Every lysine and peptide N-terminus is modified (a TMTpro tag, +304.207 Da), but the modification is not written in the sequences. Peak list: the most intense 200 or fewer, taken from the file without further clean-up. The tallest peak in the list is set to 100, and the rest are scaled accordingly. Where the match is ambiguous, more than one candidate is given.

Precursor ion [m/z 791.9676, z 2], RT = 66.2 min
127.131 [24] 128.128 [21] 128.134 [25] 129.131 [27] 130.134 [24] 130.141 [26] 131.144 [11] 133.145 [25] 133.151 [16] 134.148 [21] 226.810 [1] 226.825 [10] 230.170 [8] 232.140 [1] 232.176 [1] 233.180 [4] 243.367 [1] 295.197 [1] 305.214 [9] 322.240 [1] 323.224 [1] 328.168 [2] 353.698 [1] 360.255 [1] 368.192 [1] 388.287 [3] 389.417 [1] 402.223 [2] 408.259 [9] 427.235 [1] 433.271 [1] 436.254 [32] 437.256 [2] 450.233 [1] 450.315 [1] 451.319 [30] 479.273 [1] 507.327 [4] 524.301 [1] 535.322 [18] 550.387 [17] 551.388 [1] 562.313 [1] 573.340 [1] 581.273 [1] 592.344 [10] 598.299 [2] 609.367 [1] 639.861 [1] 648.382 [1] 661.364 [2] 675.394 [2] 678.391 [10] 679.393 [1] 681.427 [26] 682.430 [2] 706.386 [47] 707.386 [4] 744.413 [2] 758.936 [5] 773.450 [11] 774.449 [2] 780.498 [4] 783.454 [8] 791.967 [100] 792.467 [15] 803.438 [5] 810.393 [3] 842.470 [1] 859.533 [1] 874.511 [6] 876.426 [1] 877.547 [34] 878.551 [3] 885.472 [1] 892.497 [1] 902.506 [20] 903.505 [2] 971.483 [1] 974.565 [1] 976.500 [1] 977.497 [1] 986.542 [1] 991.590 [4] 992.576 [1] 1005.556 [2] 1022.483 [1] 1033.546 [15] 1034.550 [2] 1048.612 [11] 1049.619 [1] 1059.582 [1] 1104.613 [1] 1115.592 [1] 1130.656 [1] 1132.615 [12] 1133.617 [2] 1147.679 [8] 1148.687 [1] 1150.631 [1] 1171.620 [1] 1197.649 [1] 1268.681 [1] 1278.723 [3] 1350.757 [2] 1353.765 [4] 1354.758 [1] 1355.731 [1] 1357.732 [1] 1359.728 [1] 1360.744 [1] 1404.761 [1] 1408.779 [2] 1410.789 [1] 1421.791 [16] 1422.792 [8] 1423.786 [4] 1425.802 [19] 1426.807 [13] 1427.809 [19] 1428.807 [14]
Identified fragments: 791.967 -> parent 2+, 706.386 -> b4, 877.547 -> y5, 436.254 -> b1, 451.319 -> y1, 129.131 -> reporter, 681.427 -> y3, 130.141 -> reporter, 128.134 -> reporter, 133.145 -> reporter, 130.134 -> reporter, 127.131 -> reporter, 134.148 -> reporter, 128.128 -> reporter, 902.506 -> b6, 535.322 -> b2, 550.387 -> y2, 133.151 -> reporter, 1033.546 -> b7, 792.467 -> parent 2+ isotope, 1132.615 -> b8, 1048.612 -> y7, 131.144 -> reporter, 592.344 -> b3, 678.391 -> a4, 305.214 -> intact tag, 408.259 -> a1, 783.454 -> parent-NH3 2+, 1147.679 -> y8, 874.511 -> a6, 803.438 -> b5, 507.327 -> a2, 991.590 -> y6, 707.386 -> b4 isotope, 780.498 -> y4, 878.551 -> y5 isotope, 682.430 -> y3 isotope, 903.505 -> b6 isotope, 1034.550 -> b7 isotope, 1005.556 -> a7, 1133.617 -> b8 isotope, 328.168 -> int(PVM), 437.256 -> b1 isotope, 1148.687 -> y8 isotope, 885.472 -> b6-NH3, 368.192 -> int(VGNP), 427.235 -> int(PVMV), 551.388 -> y2 isotope, 1115.592 -> b8-NH3, 1049.619 -> y7 isotope, 679.393 -> a4 isotope, 1130.656 -> y8-NH3, 1104.613 -> a8, 974.565 -> y6-NH3
Candidate sequences:
- MVGNPVMVK, probability 99%
PTMs: only the fixed ones; Theoretical neutral mass: 1581.9232 Da; Intensity explained: 78%; Cleavages seen: 8 of 8; Precursor neutral mass: 1581.921 Da

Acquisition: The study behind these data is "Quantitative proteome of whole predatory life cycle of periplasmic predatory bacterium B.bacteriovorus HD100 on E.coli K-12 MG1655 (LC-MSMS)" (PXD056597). The sample material stems from Bdellovibrio bacteriovorus HD100. The sample: strain: HD100 and K-12 MG1655; material: cell pellet; genotype: wild type; medium: Ca/HEPES buffer. Enzymatic digestion was performed using trypsin. The instrument was Orbitrap Fusion Lumos.